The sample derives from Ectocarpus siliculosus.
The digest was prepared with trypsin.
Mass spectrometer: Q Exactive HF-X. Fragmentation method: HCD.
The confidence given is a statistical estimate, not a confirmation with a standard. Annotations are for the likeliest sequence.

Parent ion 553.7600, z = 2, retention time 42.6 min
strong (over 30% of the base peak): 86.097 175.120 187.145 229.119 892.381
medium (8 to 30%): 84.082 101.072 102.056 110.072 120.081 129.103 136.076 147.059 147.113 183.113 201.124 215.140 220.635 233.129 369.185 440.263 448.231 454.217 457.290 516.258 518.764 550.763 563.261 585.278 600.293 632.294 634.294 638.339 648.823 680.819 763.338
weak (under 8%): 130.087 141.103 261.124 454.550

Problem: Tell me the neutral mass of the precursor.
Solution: Multiplying (m/z − 1.00728) by 2 gives a neutral mass of 1105.505 Da.

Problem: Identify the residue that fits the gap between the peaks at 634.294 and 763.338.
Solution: Between the peaks lies a gap of 129.044, matching glutamate (E), for which the residue mass is 129.043.

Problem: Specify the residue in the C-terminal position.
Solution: Arginine [R].

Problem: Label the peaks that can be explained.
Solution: 175.120 (y1+), 448.231 (y3+), 563.261 (y4+), 634.294 (y5+), 763.338 (y6+), 892.381 (y7+), 215.140 (b2+), 187.145 (a2+), 86.097 (Imm-L/I), 102.056 (Imm-E)

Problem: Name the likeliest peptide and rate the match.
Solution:
* TLEEADWSR | 99%

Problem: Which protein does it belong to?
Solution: Triosephosphate isomerase (TPI, D7G091), residues 158 to 166.

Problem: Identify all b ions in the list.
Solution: b2.

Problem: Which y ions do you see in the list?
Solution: y1, y3, y4, y5, y6 and y7.